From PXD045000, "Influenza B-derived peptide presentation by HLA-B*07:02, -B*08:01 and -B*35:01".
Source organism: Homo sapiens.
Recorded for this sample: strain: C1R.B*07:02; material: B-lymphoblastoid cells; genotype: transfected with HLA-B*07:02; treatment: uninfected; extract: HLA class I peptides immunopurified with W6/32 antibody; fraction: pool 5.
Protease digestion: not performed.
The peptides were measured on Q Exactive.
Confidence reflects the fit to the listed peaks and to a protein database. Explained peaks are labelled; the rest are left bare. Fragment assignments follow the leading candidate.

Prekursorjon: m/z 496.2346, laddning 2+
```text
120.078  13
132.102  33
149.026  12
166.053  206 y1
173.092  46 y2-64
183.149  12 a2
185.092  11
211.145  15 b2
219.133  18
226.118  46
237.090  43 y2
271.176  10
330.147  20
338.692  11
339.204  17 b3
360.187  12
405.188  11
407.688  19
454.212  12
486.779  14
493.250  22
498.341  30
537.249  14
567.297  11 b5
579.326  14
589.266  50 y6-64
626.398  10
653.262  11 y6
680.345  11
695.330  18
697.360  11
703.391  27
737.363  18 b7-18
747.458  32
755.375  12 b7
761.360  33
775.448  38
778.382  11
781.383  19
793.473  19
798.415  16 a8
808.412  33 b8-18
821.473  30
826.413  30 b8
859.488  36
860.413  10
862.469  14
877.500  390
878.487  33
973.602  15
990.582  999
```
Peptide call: LPQPMTSAM(ox)
Certainty: 99%
Elemental formula: C41H70N10O14S2; Theoretical neutral mass: 990.4514 Da; Share of listed intensity explained: 20%; Bond coverage: 5 of 8; Source protein: Protein NEDD1 (NEDD1, Q8NHV4); Residues: 353-361; Organism: Homo sapiens